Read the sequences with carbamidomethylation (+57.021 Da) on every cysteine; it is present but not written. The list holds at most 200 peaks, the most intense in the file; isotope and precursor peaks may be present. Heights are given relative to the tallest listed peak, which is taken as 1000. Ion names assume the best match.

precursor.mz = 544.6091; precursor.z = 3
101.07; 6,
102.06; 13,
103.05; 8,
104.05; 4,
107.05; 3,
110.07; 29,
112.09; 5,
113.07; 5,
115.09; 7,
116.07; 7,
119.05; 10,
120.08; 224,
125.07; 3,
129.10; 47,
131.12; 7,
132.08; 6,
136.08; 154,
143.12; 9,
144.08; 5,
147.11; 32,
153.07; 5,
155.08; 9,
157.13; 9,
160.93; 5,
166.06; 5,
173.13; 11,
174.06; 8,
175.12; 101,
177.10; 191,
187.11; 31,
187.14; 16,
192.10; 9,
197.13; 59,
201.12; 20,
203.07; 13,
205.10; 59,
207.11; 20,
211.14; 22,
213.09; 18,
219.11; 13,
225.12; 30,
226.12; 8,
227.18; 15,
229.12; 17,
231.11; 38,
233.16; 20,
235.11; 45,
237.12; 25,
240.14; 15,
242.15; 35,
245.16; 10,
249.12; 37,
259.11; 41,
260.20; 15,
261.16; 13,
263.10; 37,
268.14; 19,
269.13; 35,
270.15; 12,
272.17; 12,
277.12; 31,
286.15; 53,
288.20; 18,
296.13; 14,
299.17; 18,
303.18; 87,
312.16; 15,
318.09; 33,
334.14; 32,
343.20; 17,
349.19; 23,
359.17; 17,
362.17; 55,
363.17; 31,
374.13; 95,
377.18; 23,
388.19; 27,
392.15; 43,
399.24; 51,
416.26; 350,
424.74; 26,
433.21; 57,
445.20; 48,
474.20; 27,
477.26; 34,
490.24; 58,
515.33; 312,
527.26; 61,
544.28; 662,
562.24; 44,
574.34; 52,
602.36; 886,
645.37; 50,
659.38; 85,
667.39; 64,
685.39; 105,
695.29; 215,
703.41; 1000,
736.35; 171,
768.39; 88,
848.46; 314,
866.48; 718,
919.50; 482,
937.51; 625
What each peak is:
m/z 175.12: y1
m/z 303.18: y2
m/z 416.26: y3
m/z 515.33: y4
m/z 602.36: y5
m/z 703.41: y6
m/z 866.48: y7
m/z 937.51: y8
m/z 205.10: b2
m/z 334.14: b3
m/z 695.29: b6
m/z 399.24: y3-NH3
m/z 343.20: y6-H2O 2+
m/z 848.46: y7-H2O
m/z 424.74: y7-H2O 2+
m/z 919.50: y8-H2O
m/z 177.10: a2
m/z 187.11: internal-SV
m/z 207.11: internal-AY-CO
m/z 235.11: internal-AY
m/z 242.15: internal-LQ
m/z 249.12: internal-FE-CO
m/z 259.11: internal-FE-H2O
m/z 263.10: internal-FD
m/z 277.12: internal-FE
m/z 362.17: internal-FDV
m/z 374.13: internal-EFD-H2O
m/z 392.15: internal-EFD
m/z 433.21: internal-FDVA
m/z 101.07: imm(Q)
m/z 102.06: imm(E)
m/z 112.09: imm(R-NH3)
m/z 120.08: imm(F)
m/z 136.08: imm(Y)
Hits:
1) GFEFDVAYTSVLQR - firm, 99%
Modified residues: none
Theoretical neutral mass: 1630.7991 Da
Intensity explained: 72%
Bonds covered: 10 of 13
Order taken from the database: G1-F2, F4-V6

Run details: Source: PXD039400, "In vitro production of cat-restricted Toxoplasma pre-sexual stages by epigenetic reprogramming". The study's record names Homo sapiens and Toxoplasma gondii RH. Sample details: strain: RH AP2XII-1 mAID / AP2XI-2 mAID; material: infected human foreskin fibroblast cells; genotype: AP2XII-1 and AP2XI-2 conditional double knockdown (auxin-inducible degron); treatment: indole-3-acetic acid (AP2 depletion); time: 48 h; medium: DMEM with 10% fetal bovine serum. Proteins were subjected to digestion with trypsin. The experiment used Q Exactive HF as its mass spectrometer.